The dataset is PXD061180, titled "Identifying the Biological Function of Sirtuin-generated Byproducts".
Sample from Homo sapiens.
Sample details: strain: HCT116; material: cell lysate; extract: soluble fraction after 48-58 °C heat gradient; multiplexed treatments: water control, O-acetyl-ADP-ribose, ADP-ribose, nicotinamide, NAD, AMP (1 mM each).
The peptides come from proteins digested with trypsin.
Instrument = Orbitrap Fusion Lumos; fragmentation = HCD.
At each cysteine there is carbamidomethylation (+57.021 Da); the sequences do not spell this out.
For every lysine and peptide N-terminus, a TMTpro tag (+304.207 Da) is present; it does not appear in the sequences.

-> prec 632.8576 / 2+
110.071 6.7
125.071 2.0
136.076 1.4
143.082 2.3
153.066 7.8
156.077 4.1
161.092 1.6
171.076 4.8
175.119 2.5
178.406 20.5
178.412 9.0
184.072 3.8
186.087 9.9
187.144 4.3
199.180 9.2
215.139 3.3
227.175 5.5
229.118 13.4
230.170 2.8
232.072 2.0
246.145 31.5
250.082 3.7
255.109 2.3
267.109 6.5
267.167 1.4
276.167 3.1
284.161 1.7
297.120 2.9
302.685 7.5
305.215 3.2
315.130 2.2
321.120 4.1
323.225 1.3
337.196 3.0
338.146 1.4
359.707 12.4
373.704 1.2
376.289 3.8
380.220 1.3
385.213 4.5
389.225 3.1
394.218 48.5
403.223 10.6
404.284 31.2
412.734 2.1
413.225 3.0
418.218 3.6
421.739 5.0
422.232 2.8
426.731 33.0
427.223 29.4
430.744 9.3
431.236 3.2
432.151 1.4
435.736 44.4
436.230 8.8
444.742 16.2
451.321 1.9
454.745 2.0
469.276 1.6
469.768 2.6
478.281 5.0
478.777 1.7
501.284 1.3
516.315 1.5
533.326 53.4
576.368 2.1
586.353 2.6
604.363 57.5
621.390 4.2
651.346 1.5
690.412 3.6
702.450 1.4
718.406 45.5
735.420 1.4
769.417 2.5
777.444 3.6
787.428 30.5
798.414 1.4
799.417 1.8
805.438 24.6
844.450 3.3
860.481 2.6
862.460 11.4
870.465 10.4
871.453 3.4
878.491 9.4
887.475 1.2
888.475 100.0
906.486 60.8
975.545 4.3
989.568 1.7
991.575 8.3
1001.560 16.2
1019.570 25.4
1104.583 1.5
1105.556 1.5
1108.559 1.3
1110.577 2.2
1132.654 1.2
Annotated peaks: y2 +LN = 246.15; b1 +V = 404.28; b2 +E = 533.33; b3 +A = 604.36; b4 +N = 718.41; b5 +S = 805.44; b6 +T = 906.49; b7 +L = 1019.57; b8 +L = 1132.65; y2-NH3 = 229.12; b3-H2O = 586.35; b5-H2O = 787.43; b6-H2O = 888.48; b7-H2O = 1001.56; a1 = 376.29; a3 = 576.37; a4 = 690.41; a5 = 777.44; a6 = 878.49; a7 = 991.58; int AN = 186.09; int TL-CO = 187.14; int LL-CO = 199.18; int TL = 215.14; int LL = 227.18; int EAN-H2O = 297.12; int EAN = 315.13; whole tag = 305.22
Proposed peptide: VEANSTLLN [99%]
Modifications: only the fixed ones
Monoisotopic mass: 1263.6995 Da
Mass error: +0.9 ppm
Bond coverage: 8 of 8
Protein match: Cysteine and histidine-rich domain-containing protein 1 (CHORDC1, Q9UHD1)
Protein positions: 257-265
Taxon: Homo sapiens
Residues the ladder does not order: none